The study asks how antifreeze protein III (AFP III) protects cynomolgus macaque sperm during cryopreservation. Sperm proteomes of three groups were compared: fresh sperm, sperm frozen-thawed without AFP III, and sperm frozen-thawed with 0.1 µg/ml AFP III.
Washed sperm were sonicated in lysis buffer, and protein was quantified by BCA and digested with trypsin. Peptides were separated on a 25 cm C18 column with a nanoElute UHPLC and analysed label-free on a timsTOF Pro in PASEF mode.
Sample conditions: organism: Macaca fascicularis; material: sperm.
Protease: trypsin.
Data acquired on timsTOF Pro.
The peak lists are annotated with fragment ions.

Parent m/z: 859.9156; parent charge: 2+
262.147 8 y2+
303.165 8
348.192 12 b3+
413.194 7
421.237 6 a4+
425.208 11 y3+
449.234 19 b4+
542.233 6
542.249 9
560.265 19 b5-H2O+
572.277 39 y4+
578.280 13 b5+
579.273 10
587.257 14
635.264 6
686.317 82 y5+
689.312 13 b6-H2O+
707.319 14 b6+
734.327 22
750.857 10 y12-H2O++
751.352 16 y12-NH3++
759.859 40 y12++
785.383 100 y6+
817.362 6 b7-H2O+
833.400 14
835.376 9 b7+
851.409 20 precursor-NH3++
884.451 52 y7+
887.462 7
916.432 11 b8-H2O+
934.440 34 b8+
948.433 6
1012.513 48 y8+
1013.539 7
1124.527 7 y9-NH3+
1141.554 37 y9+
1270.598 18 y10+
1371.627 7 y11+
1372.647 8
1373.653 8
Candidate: TVFTEEQVVNFYSR
Estimated confidence: 0.99
Modified residues: none; Monoisotopic mass: 1717.8312 Da; Precursor mass error: -8.4 ppm; Share of listed intensity explained: 83%; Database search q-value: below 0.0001; Observed mass: 1717.817 Da